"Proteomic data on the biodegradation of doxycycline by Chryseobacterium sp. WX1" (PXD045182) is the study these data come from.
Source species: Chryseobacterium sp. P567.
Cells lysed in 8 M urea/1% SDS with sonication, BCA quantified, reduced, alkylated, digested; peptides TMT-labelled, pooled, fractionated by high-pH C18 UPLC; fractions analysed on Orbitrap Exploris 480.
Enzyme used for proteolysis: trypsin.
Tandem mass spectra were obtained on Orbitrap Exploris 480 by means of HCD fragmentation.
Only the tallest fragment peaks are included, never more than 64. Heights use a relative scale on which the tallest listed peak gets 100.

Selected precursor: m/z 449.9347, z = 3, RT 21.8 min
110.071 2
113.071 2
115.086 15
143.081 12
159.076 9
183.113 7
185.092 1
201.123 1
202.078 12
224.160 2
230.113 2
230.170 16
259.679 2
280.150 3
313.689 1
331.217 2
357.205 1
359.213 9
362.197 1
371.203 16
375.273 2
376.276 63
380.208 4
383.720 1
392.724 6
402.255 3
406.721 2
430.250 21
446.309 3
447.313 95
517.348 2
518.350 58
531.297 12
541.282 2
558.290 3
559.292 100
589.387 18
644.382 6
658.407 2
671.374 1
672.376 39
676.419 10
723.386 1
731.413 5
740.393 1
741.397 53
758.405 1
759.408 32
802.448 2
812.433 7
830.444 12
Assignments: 115.086 -> int. AA-CO, 143.081 -> int. AA, 159.076 -> int. SA, 183.113 -> int. LS-H2O, 201.123 -> int. LS, 224.160 -> y2++, 230.113 -> int. SAA, 230.170 -> intact tag, 259.679 -> y3++, 331.217 -> a1, 359.213 -> b1, 376.276 -> y1, 402.255 -> a2, 430.250 -> b2, 447.313 -> y2, 518.350 -> y3, 531.297 -> a3, 541.282 -> b3-H2O, 559.292 -> b3, 589.387 -> y4, 644.382 -> a4, 658.407 -> y5-H2O, 672.376 -> b4, 676.419 -> y5, 731.413 -> a5, 741.397 -> b5-H2O, 759.408 -> b5, 802.448 -> a6, 812.433 -> b6-H2O, 830.444 -> b6
Hits:
1. [TMT6plex]-EAELSAAAK[TMT6plex], 0.99
Modified residues: a TMT 6/10/11-plex tag on the N-terminus and a TMT 6/10/11-plex tag on K9
Chemical formula: C53[13C]8H104N12[15N]2O19
Theoretical neutral mass: 1346.7811 Da
Share of listed intensity explained: 90%
From protein: Uncharacterized protein (EG352_04105, A0A1Z3W0N0)
Neutral mass: 1346.782 Da
Residues the ladder does not order: none